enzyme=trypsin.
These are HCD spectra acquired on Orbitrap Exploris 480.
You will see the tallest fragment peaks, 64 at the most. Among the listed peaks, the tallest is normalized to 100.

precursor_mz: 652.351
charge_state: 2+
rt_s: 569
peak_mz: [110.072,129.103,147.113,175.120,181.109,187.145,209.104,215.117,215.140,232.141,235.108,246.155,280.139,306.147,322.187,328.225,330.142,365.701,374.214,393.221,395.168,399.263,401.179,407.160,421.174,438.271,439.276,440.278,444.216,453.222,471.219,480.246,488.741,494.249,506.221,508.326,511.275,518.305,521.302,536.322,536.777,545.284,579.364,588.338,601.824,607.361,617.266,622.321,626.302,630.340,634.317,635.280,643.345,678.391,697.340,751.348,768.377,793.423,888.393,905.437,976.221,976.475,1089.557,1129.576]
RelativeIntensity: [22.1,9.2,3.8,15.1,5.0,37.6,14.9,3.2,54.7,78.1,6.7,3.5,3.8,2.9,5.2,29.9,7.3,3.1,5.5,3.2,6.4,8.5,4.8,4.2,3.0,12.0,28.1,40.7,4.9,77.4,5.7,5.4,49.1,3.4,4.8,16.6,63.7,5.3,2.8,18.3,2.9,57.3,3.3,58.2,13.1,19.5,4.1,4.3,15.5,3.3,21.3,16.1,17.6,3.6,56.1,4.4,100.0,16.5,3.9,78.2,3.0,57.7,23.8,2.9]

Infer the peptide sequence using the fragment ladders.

Taking the precursor at m/z 652.351 with its charge of 2+, we get a neutral mass of 1302.687 Da.

y ions in order from the C-terminus, measured from water plus a proton (19.018):
y1 175.120: +156.102 = R
y2 246.155: +71.035 = A
y3 374.214: +128.059 = Q
y4 511.275: +137.061 = H
y5 626.302: +115.027 = D
y6 697.340: +71.038 = A
y7 768.377: +71.037 = A
y8 905.437: +137.060 = H
y9 976.475: +71.038 = A
y10 1089.557: +113.082 = L/I
The last y ion falls 214.14 short of MH+, which corresponds to tentatively L/I + T, order unknown

b series (read from the N-terminus; start 1.007, a proton):
b2 215.140: +214.133 = tentatively L/I + T, order unknown
b3 328.225: +113.085 = L/I
b4 399.263: +71.038 = A
b5 536.322: +137.059 = H
b6 607.361: +71.039 = A
b7 678.391: +71.030 = A
b8 793.423: +115.032 = D
b(n) 1129.576: +336.153 = a stretch that the mass alone does not identify
The whole peptide (MH+ - H2O) lies 156.11 above the last b ion, matching R

What the steps support is <214.133>LAHAADHQAR; they leave the rest open. L is written for L/I.

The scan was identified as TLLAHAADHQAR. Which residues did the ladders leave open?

The gap of 214.133 is TL, calculated 214.132.
The whole peptide comes to 1302.679 Da, against 1302.687 measured.

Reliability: near certain, 99%
Fragment annotation:
110.07,imm. H
175.12,y1
181.11,int. AH-CO
187.15,a2
209.10,int. AH
215.14,b2
246.16,y2
280.14,int. AHA
322.19,int. LAH
328.23,b3
374.21,y3
395.17,int. HAAD
399.26,b4
444.22,y8-H2O^2
453.22,y8^2
488.74,y9^2
494.25,y4-NH3
508.33,a5
511.28,y4
518.31,b5-H2O
536.32,b5
545.28,y10^2
579.36,a6
601.82,y11^2
607.36,b6
626.30,y5
643.35,precursor-H2O^2
678.39,b7
697.34,y6
751.35,y7-NH3
768.38,y7
793.42,b8
905.44,y8
976.48,y9
1089.56,y10
1129.58,b11